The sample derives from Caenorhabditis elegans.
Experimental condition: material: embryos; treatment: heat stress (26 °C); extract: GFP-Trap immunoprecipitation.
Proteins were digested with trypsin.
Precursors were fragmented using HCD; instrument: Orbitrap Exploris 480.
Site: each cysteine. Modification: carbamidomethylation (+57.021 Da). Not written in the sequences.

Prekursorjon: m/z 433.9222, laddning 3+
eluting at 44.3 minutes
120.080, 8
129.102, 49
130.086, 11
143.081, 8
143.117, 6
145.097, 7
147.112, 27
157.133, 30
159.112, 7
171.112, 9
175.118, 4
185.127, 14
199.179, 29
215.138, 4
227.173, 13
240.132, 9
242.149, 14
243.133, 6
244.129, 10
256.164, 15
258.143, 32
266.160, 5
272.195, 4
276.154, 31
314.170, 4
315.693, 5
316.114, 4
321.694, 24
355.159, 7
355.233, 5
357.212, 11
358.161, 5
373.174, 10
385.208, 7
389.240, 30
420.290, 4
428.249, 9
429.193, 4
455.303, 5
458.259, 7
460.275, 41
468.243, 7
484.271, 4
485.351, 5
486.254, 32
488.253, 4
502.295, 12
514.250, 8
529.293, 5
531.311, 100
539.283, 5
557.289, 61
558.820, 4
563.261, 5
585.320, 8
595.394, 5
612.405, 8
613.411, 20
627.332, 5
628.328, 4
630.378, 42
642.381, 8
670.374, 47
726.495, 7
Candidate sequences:
1. AIKDEIVAALEK (99%)
PTMs: none
Elemental formula: C58H102N14O19
Calculated monoisotopic mass: 1298.7446 Da
Precursor error: +0.2 ppm
Explained intensity: 73%
Backbone bonds with an ion: 9 of 11
Protein: Laminin-like protein lam-2 (lam-2, Q18823)
Residues: 1116-1127
Order taken from the database: A1-I2, K3-D4
Annotation:
120.080, 8 <unassigned>
129.102, 49 <y1-H2O>
130.086, 11 <y1-NH3>
143.081, 8 <int AA>
143.117, 6 <int VA-CO>
145.097, 7 <unassigned>
147.112, 27 <y1>
157.133, 30 <a2>
159.112, 7 <unassigned>
171.112, 9 <int VA>
175.118, 4 <unassigned>
185.127, 14 <b2>
199.179, 29 <unassigned>
215.138, 4 <int EI-CO>
227.173, 13 <unassigned>
240.132, 9 <unassigned>
242.149, 14 <int VAA>
243.133, 6 <int EI>
244.129, 10 <int KD>
256.164, 15 <int AAL>
258.143, 32 <y2-H2O>
266.160, 5 <y5 2+>
272.195, 4 <unassigned>
276.154, 31 <y2>
314.170, 4 <int ALE>
315.693, 5 <y6 2+>
316.114, 4 <unassigned>
321.694, 24 <unassigned>
355.159, 7 <unassigned>
355.233, 5 <int IVAA>
357.212, 11 <int IKD>
358.161, 5 <int DEI>
373.174, 10 <unassigned>
385.208, 7 <int AALE>
389.240, 30 <y3>
420.290, 4 <unassigned>
428.249, 9 <b4>
429.193, 4 <unassigned>
455.303, 5 <unassigned>
458.259, 7 <unassigned>
460.275, 41 <y4>
468.243, 7 <unassigned>
484.271, 4 <unassigned>
485.351, 5 <unassigned>
486.254, 32 <int IKDE>
488.253, 4 <unassigned>
502.295, 12 <unassigned>
514.250, 8 <unassigned>
529.293, 5 <a5>
531.311, 100 <y5>
539.283, 5 <b5-H2O>
557.289, 61 <b5>
558.820, 4 <unassigned>
563.261, 5 <unassigned>
585.320, 8 <unassigned>
595.394, 5 <unassigned>
612.405, 8 <unassigned>
613.411, 20 <unassigned>
627.332, 5 <unassigned>
628.328, 4 <unassigned>
630.378, 42 <y6>
642.381, 8 <a6>
670.374, 47 <b6>
726.495, 7 <unassigned>